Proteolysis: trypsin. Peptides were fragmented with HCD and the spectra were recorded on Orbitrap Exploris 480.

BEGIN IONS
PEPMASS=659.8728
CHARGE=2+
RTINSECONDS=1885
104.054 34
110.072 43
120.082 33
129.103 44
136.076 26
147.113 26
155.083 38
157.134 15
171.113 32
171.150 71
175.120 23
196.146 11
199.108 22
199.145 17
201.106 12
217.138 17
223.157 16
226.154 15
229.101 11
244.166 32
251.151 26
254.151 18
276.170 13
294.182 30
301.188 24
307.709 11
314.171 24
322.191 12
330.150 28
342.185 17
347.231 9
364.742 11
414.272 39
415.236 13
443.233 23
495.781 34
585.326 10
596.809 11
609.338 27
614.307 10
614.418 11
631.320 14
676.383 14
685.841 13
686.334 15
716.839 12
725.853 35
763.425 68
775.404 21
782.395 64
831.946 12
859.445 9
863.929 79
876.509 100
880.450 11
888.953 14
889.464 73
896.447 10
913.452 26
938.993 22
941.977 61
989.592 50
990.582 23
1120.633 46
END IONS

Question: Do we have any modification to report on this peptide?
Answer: No modifications to list.

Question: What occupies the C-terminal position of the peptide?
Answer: Lysine, written K.

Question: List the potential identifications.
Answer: {"TPMILSSELSLK": "99%"}

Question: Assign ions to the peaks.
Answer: 104.054 [imm. M], 129.103 [y1-H2O], 147.113 [y1], 171.113 [a2], 199.108 [b2], 330.150 [b3], 342.185 [internal PMI], 347.231 [y3], 415.236 [a4], 443.233 [b4], 763.425 [y7], 876.509 [y8], 989.592 [y9], 1120.633 [y10]

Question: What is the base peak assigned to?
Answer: The identity of the m/z 876.509 peak is y8: the last 8 residues (LSSELSLK), charge 1+.

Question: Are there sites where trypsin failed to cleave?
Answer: No site was missed.

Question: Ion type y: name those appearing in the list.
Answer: y1, y3, y7, y8, y9 and y10.